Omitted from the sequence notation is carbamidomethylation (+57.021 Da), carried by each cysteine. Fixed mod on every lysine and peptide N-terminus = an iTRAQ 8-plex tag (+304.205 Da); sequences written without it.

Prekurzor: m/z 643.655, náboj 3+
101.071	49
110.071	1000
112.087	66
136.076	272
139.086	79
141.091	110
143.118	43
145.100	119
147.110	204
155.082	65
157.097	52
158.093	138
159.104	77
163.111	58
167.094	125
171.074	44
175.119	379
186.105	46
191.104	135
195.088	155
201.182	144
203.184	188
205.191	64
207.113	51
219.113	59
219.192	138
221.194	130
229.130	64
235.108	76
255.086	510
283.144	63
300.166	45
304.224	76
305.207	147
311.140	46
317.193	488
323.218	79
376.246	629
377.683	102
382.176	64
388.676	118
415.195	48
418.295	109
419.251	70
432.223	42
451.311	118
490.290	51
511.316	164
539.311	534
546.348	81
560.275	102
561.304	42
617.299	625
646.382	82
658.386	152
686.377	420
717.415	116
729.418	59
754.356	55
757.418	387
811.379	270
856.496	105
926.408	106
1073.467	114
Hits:
* AYFAVFDGHGGADAAR (99%)
Modified residues: only the fixed ones
Elemental formula: C80[13C]7H125N24[15N]O25
Monoisotopic mass: 1927.9484 Da
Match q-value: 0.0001
From protein: Protein phosphatase 1F (PPM1F, A0A452DK19)
Protein positions: 186-201
Order taken from the database: G11-A12
Peaks accounted for: {"110.07": "Imm-H", "112.09": "Imm-R-NH3", "136.08": "Imm-Y", "158.09": "y1-NH3", "167.09": "GH-CO internal", "175.12": "y1", "195.09": "GH internal", "219.11": "FA internal", "229.13": "y2-NH3", "283.14": "YF-CO internal", "300.17": "y3-NH3", "311.14": "YF internal", "317.19": "y3", "376.25": "b1", "377.68": "y8^2", "382.18": "YFA internal", "415.20": "y4-NH3", "432.22": "y4", "511.32": "a2", "539.31": "b2", "560.28": "y6", "617.30": "y7", "658.39": "a3", "686.38": "b3", "729.42": "a4", "754.36": "y8", "757.42": "b4", "811.38": "y9", "856.50": "b5", "926.41": "y10", "1073.47": "y11"}

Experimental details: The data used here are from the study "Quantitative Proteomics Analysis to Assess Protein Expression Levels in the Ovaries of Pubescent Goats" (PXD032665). The biological material was derived from Capra hircus. Conditions of this sample: strain: Anhui white goat; material: ovary; itraq mix: prepubertal and pubertal ovaries. The digestion used trypsin. The experiment used Q Exactive HF as its mass spectrometer.